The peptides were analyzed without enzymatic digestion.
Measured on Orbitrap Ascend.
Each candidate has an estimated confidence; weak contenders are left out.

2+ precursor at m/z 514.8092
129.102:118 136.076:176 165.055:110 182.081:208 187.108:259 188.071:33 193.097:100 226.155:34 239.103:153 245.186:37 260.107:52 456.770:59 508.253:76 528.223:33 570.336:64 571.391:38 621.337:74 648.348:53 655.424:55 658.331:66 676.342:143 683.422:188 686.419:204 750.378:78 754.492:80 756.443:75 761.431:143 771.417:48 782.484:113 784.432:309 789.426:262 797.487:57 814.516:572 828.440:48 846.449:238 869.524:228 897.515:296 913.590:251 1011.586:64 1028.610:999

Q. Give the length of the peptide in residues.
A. Peptide length = 9 residues.

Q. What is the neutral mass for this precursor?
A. The value is 1027.604 Da, the product of (m/z − 1.00728) and 2.

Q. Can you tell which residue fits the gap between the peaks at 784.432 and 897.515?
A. With a residue mass of 113.084, leucine or isoleucine (L/I) matches the gap of 113.083.

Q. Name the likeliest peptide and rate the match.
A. DVKDRVAIL
Posterior probability: 0.99

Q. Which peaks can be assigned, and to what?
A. a(2) (187.108), y(2) (245.186), y(5) (571.391), y(6) (686.419), a(7) (756.443), b(7) (784.432), y(7)-NH3 (797.487), y(7) (814.516), a(8) (869.524), b(8) (897.515), y(8) (913.590), precursor (1028.610)

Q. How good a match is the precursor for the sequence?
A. m/z calculated: 514.8086. Resulting error: +1.2 ppm.

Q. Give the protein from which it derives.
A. Ribose-phosphate pyrophosphokinase 1 (PRPS1, P60891), residues 210 to 218; the same sequence is also encoded elsewhere (other genes: 1).

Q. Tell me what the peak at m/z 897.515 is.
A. You are looking at b(8) at m/z 897.515, which corresponds to the first 8 residues (DVKDRVAI), charge 1+.

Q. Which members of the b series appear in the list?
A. b7 and b8.